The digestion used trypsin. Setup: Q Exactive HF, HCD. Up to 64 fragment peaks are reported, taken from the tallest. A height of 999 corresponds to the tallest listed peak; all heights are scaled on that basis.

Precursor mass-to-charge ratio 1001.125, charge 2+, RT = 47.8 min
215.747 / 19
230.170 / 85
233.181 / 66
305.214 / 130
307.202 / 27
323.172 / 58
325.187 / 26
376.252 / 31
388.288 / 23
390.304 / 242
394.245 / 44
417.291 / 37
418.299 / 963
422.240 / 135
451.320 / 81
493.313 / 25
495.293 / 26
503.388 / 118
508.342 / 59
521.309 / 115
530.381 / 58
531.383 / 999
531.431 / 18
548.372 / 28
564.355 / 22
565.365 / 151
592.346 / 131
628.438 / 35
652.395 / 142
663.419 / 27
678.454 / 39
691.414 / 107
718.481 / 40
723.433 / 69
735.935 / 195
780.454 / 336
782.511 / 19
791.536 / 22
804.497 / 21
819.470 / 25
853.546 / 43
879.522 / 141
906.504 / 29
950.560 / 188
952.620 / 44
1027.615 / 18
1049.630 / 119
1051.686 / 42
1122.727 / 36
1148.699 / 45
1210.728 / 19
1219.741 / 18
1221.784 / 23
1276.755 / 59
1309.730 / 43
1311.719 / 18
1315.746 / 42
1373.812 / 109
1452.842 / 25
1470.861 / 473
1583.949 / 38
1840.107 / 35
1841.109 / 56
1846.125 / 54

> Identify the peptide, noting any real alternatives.
* (+304.21)-LLPPGAVVAVGASGGK(+304.21) (almost certain)

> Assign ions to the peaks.
451.320 (y1), 508.342 (y2), 565.365 (y3), 652.395 (y4), 723.433 (y5), 780.454 (y6), 879.522 (y7), 950.560 (y8), 1049.630 (y9), 1148.699 (y10), 1219.741 (y11), 1276.755 (y12), 1373.812 (y13), 1470.861 (y14), 735.935 (y14 2+), 1583.949 (y15), 418.299 (b1), 531.383 (b2), 628.438 (b3), 782.511 (b5), 853.546 (b6), 952.620 (b7), 1051.686 (b8), 1122.727 (b9), 1221.784 (b10), 1452.842 (y14-H2O), 390.304 (a1), 503.388 (a2), 323.172 (internal PPGA), 325.187 (internal PGAV), 422.240 (internal PPGAV), 495.293 (internal PGAVVA), 521.309 (internal PPGAVV), 305.214 (cleaved tag)

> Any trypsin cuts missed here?
No, none.

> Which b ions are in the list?
b1, b2, b3, b5, b6, b7, b8, b9 and b10.

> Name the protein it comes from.
Cytoplasmic tRNA 2-thiolation protein 1 (CTU1, Q7Z7A3), residues 47 to 62.

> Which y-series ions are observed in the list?
y1, y2, y3, y4, y5, y6, y7, y8, y9, y10, y11, y12, y13, y14 and y15.